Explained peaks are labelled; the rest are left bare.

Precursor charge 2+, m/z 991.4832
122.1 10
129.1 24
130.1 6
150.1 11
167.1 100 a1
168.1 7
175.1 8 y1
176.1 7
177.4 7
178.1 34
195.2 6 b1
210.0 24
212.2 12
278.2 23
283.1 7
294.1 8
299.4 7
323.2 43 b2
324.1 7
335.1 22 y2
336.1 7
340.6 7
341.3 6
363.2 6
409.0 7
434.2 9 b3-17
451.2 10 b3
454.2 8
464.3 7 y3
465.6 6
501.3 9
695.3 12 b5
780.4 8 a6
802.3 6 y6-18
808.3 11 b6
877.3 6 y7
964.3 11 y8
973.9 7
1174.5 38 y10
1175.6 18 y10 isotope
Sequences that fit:
* (cam)-HKQEDIPISGWAVEC(cam)R (0.45)
* H(cam)KQEDIPISGWAVEC(cam)R (0.40)
* something unlisted (0.15)
Precursor neutral mass: 1980.952 Da

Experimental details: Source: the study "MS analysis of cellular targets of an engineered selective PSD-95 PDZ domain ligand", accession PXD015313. Source species: Rattus norvegicus. The sample: strain: Sprague-Dawley; material: brain lysate pull-down; extract: streptavidin pull-down, in-gel tryptic digest. Digestion of the proteins employed trypsin. Which instrument and fragmentation? Orbitrap Fusion Lumos and HCD. Fragments were measured at unit resolution, so match them within 0.5 m/z.